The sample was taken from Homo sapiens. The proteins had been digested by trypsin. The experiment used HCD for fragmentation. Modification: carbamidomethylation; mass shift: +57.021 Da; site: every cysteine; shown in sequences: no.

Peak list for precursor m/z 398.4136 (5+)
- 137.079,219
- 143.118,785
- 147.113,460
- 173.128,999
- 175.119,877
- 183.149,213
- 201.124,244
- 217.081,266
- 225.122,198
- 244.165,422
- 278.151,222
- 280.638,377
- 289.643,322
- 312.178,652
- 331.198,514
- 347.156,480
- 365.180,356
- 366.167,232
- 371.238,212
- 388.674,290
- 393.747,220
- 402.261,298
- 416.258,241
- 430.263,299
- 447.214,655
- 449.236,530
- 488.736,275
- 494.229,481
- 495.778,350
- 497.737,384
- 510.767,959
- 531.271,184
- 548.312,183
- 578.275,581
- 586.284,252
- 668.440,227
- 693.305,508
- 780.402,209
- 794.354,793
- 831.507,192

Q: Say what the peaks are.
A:
y1	175.119
y2	312.178
y3	449.236
y3++	225.122
y4	578.275
y4++	289.643
y5	693.305
y5++	347.156
y6	794.354
y7++	447.214
y8++	497.737
b6	668.440
b7	831.507
b7++	416.258
b9++	548.312
y4-H2O++	280.638
y6-H2O++	388.674
y8-H2O++	488.736
internal TV-CO	173.128
internal TV	201.124
internal TD	217.081

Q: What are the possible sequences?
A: KKVLAQYYTVTDEHHR, 99%

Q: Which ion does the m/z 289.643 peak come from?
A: m/z 289.643: y4++, the last 4 residues (EHHR), charge 2+.

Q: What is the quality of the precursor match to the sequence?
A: Using the theoretical m/z of 398.4128, one obtains an error of +2.0 ppm.